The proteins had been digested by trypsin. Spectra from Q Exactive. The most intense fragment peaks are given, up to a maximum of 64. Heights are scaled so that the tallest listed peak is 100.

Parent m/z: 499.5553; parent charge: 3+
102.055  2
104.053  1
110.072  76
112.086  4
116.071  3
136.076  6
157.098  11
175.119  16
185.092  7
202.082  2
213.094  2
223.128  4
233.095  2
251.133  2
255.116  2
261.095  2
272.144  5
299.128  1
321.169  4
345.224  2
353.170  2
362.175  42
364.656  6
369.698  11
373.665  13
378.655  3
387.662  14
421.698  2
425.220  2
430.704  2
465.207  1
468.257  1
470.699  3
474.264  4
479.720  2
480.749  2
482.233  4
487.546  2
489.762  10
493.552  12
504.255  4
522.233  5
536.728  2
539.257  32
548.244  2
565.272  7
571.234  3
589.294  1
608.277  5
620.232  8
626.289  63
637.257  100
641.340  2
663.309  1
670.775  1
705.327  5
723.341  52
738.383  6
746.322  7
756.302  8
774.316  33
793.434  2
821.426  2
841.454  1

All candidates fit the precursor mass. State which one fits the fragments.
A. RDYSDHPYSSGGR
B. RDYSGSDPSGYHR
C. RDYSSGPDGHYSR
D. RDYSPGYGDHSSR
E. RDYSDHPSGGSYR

E; RDYSDHPSGGSYR. Ion matches (b and y): 10 for A, 3 for B, 5 for C, 3 for D and 13 for E.

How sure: confident
Fragment assignments:
* 175.119 = y1 +R
* 482.233 = y4 +GSY
* 539.257 = y5 +G
* 626.289 = y6 +S
* 723.341 = y7 +P
* 362.175 = y7²⁺
* 430.704 = y8²⁺ +H
* 670.775 = y12²⁺
* 522.233 = b4
* 637.257 = b5 +D
* 774.316 = b6 +H
* 387.662 = b6²⁺
* 536.728 = b10²⁺
* 465.207 = y4-NH3
* 608.277 = y6-H2O
* 705.327 = y7-H2O
* 353.170 = y7-H2O²⁺
* 421.698 = y8-H2O²⁺
* 620.232 = b5-NH3
* 756.302 = b6-H2O
* 378.655 = b6-H2O²⁺
* 470.699 = b8-H2O²⁺
* 571.234 = b11-H2O²⁺
* 746.322 = a6
* 493.552 = p-H2O³⁺
* 157.098 = int. PS-CO
* 185.092 = int. PS
* 202.082 = int. SGG
* 110.072 = imm H
* 112.086 = imm R-NH3
* 136.076 = imm Y